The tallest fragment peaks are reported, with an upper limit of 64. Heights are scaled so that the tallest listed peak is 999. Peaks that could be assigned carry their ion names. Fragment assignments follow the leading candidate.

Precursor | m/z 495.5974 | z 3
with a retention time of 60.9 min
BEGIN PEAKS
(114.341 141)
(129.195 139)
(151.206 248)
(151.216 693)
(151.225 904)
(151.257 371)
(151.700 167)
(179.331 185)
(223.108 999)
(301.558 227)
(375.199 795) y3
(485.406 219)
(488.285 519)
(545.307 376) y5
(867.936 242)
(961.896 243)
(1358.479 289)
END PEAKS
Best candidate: M[+15.9949]TVSYTLKVAEAR
Estimated probability: 60%
Precursor neutral mass: 1483.770 Da

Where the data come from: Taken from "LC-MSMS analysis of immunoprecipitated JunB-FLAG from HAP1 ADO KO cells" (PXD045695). The sample under study is from Homo sapiens. Experimental condition: strain: HAP1; material: cells; genotype: ADO knockout, transfected with JUNB-FLAG plasmid; health: chronic myelogenous leukemia derived cell line; treatment: non-targeting control siRNA; dose: 25 nM siRNA; medium: IMDM; extract: JUNB-FLAG immunoprecipitation (Flag-Trap), Arg-C digest. Mass spectrometer: Orbitrap Eclipse. Fragmentation method: HCD.